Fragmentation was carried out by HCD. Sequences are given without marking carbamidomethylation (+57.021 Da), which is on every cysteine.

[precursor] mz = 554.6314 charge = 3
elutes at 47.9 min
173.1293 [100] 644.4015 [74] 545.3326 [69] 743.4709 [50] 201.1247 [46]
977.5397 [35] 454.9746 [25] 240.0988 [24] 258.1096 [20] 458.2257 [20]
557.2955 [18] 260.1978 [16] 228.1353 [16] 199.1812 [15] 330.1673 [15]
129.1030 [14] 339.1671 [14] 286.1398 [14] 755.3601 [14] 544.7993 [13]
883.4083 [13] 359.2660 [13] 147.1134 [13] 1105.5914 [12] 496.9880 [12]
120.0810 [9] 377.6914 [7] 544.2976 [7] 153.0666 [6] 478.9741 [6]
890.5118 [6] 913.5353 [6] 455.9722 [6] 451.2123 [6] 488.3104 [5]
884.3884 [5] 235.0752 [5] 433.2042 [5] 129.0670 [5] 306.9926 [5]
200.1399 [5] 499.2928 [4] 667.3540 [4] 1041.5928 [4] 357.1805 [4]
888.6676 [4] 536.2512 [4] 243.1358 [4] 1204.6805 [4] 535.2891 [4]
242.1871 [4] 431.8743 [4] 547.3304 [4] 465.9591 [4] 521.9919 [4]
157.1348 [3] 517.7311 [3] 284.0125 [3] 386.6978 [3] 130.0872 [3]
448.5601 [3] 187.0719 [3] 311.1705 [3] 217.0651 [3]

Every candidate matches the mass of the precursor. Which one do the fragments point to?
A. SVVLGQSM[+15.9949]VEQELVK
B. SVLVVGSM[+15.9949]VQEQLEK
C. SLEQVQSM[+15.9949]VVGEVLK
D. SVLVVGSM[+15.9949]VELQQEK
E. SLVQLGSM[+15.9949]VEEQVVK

Option: C; peptide: SLEQVQSM[+15.9949]VVGEVLK. In terms of matched b and y ions, the counts are 3 for A, 1 for B, 14 for C, 1 for D and 3 for E.

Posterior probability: 99%
Fragment ions:
y1-H2O 129.1030
y1-NH3 130.0872
y1 147.1134
a2 173.1293
int GE 187.0719
int QV-CO 200.1399
b2 201.1247
int SM[+15.9949]-H2O 217.0651
int QV 228.1353
int SM[+15.9949] 235.0752
int EQ-H2O 240.0988
y2-H2O 242.1871
int LE 243.1358
int EQ 258.1096
y2 260.1978
int VGE 286.1398
b3 330.1673
int EQV-H2O 339.1671
int EQV 357.1805
y3 359.2660
b4 458.2257
y4 488.3104
y10-H2O^2+ 544.2976
y5 545.3326
b5 557.2955
y6 644.4015
y7 743.4709
b7-NH3 755.3601
y8 890.5118
y9-CH4SO 913.5353
y9 977.5397
y10-CH4SO 1041.5928
y10 1105.5914